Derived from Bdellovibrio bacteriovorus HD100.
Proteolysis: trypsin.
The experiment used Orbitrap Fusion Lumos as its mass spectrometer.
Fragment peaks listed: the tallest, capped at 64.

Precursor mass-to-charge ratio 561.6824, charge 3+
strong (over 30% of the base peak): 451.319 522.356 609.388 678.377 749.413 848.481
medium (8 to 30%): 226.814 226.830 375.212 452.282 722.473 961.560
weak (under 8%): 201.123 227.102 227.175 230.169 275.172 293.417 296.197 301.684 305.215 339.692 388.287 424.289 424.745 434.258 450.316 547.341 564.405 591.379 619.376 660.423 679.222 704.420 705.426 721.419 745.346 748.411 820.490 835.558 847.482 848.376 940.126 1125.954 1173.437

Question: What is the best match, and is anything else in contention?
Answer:
* [+304.2071]-FPEAVLLSAK[+304.2071], probability 99%

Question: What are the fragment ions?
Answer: 201.12 [int. LS]; 227.10 [int. PE]; 227.18 [int. LL]; 305.22 [whole tag]; 424.29 [a1]; 451.32 [y1]; 452.28 [b1]; 522.36 [y2]; 591.38 [y3-H2O]; 609.39 [y3]; 678.38 [b3]; 721.42 [a4]; 722.47 [y4]; 749.41 [b4]; 820.49 [a5]; 835.56 [y5]; 848.48 [b5]; 961.56 [b6]

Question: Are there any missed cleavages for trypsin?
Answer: No missed cleavages.

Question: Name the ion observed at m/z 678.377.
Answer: The peak at m/z 678.377 belongs to b3, i.e. the first 3 residues (FPE), charge 1+.